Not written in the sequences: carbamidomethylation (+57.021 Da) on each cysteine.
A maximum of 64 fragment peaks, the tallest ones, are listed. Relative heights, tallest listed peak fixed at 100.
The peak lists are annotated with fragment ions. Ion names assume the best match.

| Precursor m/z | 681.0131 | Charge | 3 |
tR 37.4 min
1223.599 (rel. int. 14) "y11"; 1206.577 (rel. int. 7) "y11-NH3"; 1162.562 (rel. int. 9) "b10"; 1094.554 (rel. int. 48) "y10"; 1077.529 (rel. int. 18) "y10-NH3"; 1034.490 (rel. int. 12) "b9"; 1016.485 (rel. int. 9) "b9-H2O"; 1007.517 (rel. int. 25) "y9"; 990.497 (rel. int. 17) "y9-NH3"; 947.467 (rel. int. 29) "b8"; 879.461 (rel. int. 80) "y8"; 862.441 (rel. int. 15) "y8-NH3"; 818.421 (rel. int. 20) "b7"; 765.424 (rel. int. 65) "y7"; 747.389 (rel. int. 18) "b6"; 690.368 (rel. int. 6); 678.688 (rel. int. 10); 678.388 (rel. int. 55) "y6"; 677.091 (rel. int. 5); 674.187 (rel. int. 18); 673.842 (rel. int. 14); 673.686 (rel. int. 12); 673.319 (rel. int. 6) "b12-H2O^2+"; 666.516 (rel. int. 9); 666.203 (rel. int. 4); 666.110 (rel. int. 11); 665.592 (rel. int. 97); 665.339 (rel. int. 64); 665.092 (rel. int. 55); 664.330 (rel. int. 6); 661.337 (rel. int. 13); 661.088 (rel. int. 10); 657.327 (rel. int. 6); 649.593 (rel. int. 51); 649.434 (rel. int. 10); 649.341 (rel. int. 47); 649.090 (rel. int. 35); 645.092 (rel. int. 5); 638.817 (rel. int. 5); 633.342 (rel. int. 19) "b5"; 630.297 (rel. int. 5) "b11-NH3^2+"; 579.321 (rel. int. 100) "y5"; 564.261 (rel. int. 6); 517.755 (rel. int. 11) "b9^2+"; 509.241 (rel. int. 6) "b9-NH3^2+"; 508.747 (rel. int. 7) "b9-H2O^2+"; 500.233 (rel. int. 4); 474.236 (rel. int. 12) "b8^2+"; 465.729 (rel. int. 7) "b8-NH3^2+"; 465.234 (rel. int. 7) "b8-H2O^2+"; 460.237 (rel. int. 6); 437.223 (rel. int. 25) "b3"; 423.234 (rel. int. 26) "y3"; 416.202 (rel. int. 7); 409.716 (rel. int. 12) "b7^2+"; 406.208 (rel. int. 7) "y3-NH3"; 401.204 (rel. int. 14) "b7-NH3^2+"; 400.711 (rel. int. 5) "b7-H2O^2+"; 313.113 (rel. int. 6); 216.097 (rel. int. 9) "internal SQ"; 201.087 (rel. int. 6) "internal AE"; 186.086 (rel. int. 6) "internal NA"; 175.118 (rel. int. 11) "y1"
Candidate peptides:
  HGK(+114.04)PVNAESQNSVGVFTR	0.99
Bond coverage: 12 of 17
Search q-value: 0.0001
Protein: Spermine oxidase (Smox, Q99K82)
Precursor neutral mass: 2040.017 Da

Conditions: Species sampled: Mus musculus. Conditions of this sample: material: tibialis anterior muscle (pooled); extract: diGly (K-ε-GG) ubiquitin remnant peptide enrichment. The protease here was trypsin. Acquisition details: instrument Orbitrap Fusion Lumos, fragmentation HCD.